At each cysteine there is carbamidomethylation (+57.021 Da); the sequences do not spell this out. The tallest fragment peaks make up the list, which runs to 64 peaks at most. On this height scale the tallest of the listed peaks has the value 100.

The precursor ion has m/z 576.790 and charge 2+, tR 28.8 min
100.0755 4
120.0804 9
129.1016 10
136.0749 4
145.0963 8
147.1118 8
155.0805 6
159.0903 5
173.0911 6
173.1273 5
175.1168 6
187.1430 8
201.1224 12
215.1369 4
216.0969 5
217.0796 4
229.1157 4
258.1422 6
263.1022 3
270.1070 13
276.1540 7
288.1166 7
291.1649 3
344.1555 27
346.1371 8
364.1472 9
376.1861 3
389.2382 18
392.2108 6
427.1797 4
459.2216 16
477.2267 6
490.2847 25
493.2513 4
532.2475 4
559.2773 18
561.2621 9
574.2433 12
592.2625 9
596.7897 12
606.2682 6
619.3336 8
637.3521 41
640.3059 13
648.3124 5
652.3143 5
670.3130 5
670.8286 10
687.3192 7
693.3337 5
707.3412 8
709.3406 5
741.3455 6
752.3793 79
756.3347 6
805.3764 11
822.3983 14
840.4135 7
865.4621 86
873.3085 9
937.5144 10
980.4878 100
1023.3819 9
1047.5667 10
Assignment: ATDLDFTLEK
ID confidence: 99%
PTMs: none
Calculated monoisotopic mass: 1151.5710 Da
Share of listed intensity explained: 61%
Source protein: Eukaryotic translation initiation factor 3 subunit L (PPAR00522_LOCUS1055, A0A7S0Y9T6)
Protein positions: 465-474
Neutral mass: 1151.565 Da
Order taken from the database: A1-T2
Peaks accounted for: 980.49: y8+ | 865.46: y7+ | 752.38: y6+ | 637.35: y5+ | 490.28: y4+ | 389.24: y3+ | 270.11: b3-H2O+ | 201.12: internal-DL-CO | 129.10: y1-H2O+ | 120.08: imm. F | 364.15: internal-DFT | 145.10: a2+ | 346.14: internal-DFT-H2O | 147.11: y1+ | 187.14: internal-TL-CO | 276.15: y2+ | 288.12: b3+ | 155.08: b2-H2O+ | 258.14: y2-H2O+ | 173.09: b2+ | 217.08: internal-TD | 229.12: internal-DL | 215.14: internal-TL | 263.10: internal-DF | 376.19: internal-LDF

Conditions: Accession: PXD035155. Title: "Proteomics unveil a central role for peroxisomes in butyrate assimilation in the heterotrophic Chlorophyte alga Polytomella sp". Sample from Polytomella sp. SAG 198.80. Conditions of this sample: strain: SAG 198.80; material: cells; medium: HAP medium with acetate (1 gC/L); time: exponential growth phase. Proteins were digested with trypsin. The measurements were made on Q Exactive HF.